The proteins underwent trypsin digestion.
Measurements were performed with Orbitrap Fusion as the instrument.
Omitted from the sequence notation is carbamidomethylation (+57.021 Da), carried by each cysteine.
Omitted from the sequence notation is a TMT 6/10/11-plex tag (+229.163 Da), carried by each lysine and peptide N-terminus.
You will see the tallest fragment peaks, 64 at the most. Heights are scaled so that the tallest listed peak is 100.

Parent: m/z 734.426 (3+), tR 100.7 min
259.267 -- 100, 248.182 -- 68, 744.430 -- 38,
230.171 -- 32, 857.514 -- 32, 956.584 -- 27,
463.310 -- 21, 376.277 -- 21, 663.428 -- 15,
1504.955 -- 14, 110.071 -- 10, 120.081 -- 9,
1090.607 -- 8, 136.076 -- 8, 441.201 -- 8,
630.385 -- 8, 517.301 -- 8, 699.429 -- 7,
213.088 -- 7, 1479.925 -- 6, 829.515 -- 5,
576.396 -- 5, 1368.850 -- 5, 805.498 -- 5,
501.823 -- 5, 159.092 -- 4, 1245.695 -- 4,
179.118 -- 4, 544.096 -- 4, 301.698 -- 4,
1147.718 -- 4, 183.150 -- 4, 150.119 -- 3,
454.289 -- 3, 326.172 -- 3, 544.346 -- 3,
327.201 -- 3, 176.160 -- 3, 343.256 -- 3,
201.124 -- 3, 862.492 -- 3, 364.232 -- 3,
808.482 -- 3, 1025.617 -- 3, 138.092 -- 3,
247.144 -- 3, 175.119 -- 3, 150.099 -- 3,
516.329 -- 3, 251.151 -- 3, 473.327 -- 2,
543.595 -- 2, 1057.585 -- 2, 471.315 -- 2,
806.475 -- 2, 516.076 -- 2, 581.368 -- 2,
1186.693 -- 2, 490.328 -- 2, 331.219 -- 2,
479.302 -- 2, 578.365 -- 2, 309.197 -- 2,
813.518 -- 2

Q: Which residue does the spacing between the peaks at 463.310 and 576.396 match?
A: The peaks are 113.086 apart, matching leucine or isoleucine (L/I) with residue mass 113.084.

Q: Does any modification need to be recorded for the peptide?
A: No, none.

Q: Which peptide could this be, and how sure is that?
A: TWINIVPDLDAASISK - 99%

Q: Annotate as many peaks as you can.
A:
744.430 → b_4
230.171 → cleaved tag
857.514 → b_5
956.584 → b_6
463.310 → y_2
376.277 → y_1
663.428 → y_4
441.201 → internal-PDLD
630.385 → b_3
517.301 → b_2
829.515 → a_5
576.396 → y_3
805.498 → y_6
159.092 → imm(W)
1245.695 → y_10
326.172 → internal-PDL
331.219 → b_1

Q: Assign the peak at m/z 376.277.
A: For m/z 376.277, the assignment is y_1: the last residue (K), charge 1+.